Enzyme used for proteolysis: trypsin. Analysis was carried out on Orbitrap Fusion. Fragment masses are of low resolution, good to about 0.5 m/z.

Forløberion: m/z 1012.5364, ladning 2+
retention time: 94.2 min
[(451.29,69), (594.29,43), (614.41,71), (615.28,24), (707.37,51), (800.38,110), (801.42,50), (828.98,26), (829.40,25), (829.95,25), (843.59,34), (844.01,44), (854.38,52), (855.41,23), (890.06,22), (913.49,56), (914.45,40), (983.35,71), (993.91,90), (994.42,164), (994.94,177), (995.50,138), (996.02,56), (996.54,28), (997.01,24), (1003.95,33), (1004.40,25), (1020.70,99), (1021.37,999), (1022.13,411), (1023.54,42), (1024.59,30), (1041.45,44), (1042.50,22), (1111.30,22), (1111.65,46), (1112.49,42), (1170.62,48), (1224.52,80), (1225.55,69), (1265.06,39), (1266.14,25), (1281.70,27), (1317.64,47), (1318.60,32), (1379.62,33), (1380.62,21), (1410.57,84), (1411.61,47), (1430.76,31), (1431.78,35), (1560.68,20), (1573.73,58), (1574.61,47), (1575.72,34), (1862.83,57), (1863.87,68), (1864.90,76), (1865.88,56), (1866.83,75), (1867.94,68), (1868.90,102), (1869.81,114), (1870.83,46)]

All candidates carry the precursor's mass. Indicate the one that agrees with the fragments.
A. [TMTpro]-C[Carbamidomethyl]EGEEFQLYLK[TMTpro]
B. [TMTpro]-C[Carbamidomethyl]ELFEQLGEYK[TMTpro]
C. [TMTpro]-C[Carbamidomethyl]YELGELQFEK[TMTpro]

B = [TMTpro]-C[Carbamidomethyl]ELFEQLGEYK[TMTpro]. Matched b and y ions: 4 for A, 17 for B and 3 for C.

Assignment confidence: 0.99
Peak identities:
- 451.29: y1
- 614.41: y2
- 800.38: y4
- 913.49: y5
- 1041.45: y6
- 1170.62: y7
- 1317.64: y8
- 1430.76: y9
- 594.29: b2
- 707.37: b3
- 854.38: b4
- 983.35: b5
- 1224.52: b7
- 1281.70: b8
- 1410.57: b9
- 1573.73: b10
- 1023.54: y6-H2O
- 615.28: y2 13C
- 801.42: y4 13C
- 855.41: b4 13C
- 914.45: y5 13C
- 1042.50: y6 13C
- 1225.55: b7 13C
- 1318.60: y8 13C
- 1411.61: b9 13C
- 1574.61: b10 13C